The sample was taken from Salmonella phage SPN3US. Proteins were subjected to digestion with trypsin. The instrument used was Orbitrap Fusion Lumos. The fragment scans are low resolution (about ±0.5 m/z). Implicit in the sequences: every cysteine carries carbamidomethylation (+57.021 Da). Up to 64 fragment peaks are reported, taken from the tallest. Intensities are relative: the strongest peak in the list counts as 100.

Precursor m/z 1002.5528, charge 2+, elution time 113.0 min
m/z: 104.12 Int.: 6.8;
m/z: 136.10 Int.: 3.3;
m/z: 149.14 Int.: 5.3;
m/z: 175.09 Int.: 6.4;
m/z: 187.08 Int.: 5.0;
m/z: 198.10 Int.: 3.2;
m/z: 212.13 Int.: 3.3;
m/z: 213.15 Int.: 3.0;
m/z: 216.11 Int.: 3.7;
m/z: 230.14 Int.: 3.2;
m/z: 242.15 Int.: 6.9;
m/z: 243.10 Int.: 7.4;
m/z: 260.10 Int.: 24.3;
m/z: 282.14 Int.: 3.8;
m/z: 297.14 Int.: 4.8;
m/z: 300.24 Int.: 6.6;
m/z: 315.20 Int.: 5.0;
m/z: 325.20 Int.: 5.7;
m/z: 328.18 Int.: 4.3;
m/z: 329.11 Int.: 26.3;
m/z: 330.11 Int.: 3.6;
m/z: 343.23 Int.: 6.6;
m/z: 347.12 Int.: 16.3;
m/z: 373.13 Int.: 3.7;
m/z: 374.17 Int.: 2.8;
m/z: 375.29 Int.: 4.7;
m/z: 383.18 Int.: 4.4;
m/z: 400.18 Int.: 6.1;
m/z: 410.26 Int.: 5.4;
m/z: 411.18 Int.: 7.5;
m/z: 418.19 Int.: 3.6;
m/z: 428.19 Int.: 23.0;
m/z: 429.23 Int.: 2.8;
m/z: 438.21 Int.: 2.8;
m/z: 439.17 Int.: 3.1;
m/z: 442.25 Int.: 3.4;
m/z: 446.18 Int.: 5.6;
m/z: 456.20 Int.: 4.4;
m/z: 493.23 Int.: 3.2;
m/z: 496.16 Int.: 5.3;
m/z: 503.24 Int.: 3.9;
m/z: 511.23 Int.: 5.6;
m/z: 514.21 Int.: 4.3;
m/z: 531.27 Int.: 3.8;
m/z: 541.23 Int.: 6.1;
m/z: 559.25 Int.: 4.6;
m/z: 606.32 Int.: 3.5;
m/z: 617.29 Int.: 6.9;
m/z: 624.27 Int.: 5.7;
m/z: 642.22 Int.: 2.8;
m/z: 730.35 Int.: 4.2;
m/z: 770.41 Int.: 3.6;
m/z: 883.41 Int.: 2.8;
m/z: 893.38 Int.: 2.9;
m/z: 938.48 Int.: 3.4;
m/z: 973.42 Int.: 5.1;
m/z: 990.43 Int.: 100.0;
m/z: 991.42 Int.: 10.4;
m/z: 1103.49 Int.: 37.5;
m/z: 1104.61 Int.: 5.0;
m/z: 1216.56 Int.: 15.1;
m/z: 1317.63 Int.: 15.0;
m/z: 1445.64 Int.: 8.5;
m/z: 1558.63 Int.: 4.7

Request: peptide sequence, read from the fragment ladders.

Precursor at m/z 1002.5528 and 2+, hence neutral mass 2003.091 Da.

y ladder as read from the C-terminus, with water plus a proton (19.018) as the base:
y1 175.09: +156.07 = R
y3 375.29: +200.20 = a gap that may be A + E, or L/I + S, or T + V (this step gives no order)
y4 503.24: +127.95 = K/Q
y5 617.29: +114.05 = N
y6 730.35: +113.06 = L/I
y7 893.38: +163.03 = Y
y8 990.43: +97.05 = P
y9 1103.49: +113.06 = L/I
y10 1216.56: +113.07 = L/I
y11 1317.63: +101.07 = T
y12 1445.64: +128.01 = K/Q
Between the last y ion and the whole peptide (MH+): 558.46 = an unread stretch

b series, read from the N-terminus, starting from a proton (1.007):
b2 260.10: +259.09 = a gap that may be C(+57.02) + V, or K/Q + M (this step gives no order)
b3 347.12: +87.02 = S
b4 446.18: +99.06 = V
b5 559.25: +113.07 = L/I

Reading, N- to C-terminus: {259.09}SVL(K/Q)TLLPYLN(K/Q){200.20}R (unresolved stretches are given as masses). L is written for L/I.

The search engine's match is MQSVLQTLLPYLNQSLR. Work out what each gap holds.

259.09 Da is MQ, whose residues add up to 259.099.
200.20 Da is SL, whose residues add up to 200.116.
Peptide mass: 2003.087 Da (calculated).

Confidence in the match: very strong, 99%
Peak labels: {"136.10": "immonium Y", "175.09": "y1", "242.15": "b2-H2O", "243.10": "b2-NH3", "260.10": "b2", "329.11": "b3-H2O", "347.12": "b3", "375.29": "y3", "418.19": "a4", "428.19": "b4-H2O", "446.18": "b4", "503.24": "y4", "531.27": "a5", "541.23": "b5-H2O", "559.25": "b5", "617.29": "y5", "730.35": "y6", "770.41": "b7-H2O", "883.41": "b8-H2O", "893.38": "y7", "973.42": "y8-NH3", "990.43": "y8", "991.42": "y8 isotope", "1103.49": "y9", "1104.61": "y9 isotope", "1216.56": "y10", "1317.63": "y11", "1445.64": "y12"}